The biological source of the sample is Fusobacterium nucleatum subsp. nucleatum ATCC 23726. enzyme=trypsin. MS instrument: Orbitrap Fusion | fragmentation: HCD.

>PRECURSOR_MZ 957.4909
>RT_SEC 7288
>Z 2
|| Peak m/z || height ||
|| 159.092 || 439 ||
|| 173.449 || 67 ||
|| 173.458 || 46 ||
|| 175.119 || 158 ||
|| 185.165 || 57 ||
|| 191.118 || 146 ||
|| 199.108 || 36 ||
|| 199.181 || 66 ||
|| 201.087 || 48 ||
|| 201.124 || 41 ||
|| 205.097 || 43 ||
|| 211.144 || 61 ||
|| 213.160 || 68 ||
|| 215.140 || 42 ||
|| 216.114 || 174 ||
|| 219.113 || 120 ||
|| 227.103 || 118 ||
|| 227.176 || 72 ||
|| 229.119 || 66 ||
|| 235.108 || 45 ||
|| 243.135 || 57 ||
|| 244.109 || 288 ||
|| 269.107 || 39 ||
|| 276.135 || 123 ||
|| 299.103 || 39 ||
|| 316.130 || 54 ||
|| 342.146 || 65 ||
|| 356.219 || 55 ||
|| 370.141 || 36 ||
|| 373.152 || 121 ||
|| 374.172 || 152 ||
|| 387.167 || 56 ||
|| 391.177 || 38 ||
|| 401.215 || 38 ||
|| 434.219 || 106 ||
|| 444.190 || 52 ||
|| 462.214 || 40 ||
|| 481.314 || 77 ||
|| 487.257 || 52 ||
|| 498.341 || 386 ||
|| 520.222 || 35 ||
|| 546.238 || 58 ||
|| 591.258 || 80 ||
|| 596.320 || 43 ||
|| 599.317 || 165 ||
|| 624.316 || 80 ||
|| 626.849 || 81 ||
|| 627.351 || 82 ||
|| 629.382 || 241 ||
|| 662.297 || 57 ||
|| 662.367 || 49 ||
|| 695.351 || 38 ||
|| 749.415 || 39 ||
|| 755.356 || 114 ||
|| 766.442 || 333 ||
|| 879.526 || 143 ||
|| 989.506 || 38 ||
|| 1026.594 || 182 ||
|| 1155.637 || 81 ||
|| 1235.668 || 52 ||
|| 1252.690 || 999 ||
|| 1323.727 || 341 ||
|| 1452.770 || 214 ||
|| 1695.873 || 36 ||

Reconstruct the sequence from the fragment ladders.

The precursor m/z of 957.4909 at charge 2+ translates to a neutral mass of 1912.967 Da.

y ions, from the C-terminus, starting at water plus a proton (19.018):
y1 175.119: +156.101 = R
y(n) 498.341: +323.222 = an open gap
y(n) 629.382: +131.041 = M
y(n) 766.442: +137.060 = H
y(n) 879.526: +113.084 = L/I
y(n) 1026.594: +147.068 = F
y(n) 1155.637: +129.043 = E
y(n) 1252.690: +97.053 = P
y(n) 1323.727: +71.037 = A
y(n) 1452.770: +129.043 = E
y(n) 1695.873: +243.103 = tentatively D + K, or D + Q, or E + N, or G + W, order unknown
What is left from the last y ion to MH+: 218.10 = tentatively A + F, order unknown

b ladder, read from the N-terminal end, beginning with a proton (1.007):
b2 219.113: +218.106 = tentatively A + F, order unknown
b3 276.135: +57.022 = G
b4 462.214: +186.079 = W
b5 591.258: +129.044 = E
b6 662.297: +71.039 = A

From these steps alone: [218.106 Da]GWEAPEFLHM[323.222 Da]R. L stands for leucine or isoleucine, which have the same mass.

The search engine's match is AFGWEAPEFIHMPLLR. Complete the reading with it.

AF weighs 218.106, for the gap of 218.106.
PLL weighs 323.221, for the gap of 323.222.
The peptide's calculated mass is 1912.966 Da.

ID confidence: 0.99
Peak labels: 175.119 is y(1), 498.341 is y(4), 629.382 is y(5), 766.442 is y(6), 879.526 is y(7), 1026.594 is y(8), 1155.637 is y(9), 1252.690 is y(10), 626.849 is y(10)²⁺, 1323.727 is y(11), 662.367 is y(11)²⁺, 1452.770 is y(12), 1695.873 is y(14), 219.113 is b(2), 276.135 is b(3), 462.214 is b(4), 591.258 is b(5), 662.297 is b(6), 481.314 is y(4)-NH3, 749.415 is y(6)-NH3, 1235.668 is y(10)-NH3, 191.118 is a(2), 434.219 is a(4), 199.108 is PE-CO internal, 199.181 is LL-CO internal, 201.087 is EA internal, 205.097 is FG internal, 211.144 is PL internal, 216.114 is GW-CO internal, 227.103 is PE internal, 227.176 is LL internal, 244.109 is GW internal, 269.107 is HM internal, 316.130 is WE internal, 373.152 is GWE internal, 374.172 is PEF internal, 387.167 is WEA internal, 391.177 is FGW internal, 444.190 is GWEA internal, 487.257 is PEFI internal, 520.222 is FGWE internal, 624.316 is PEFIH internal, 755.356 is PEFIHM internal, 159.092 is Imm-W, 627.351 is y(10)²⁺ isotope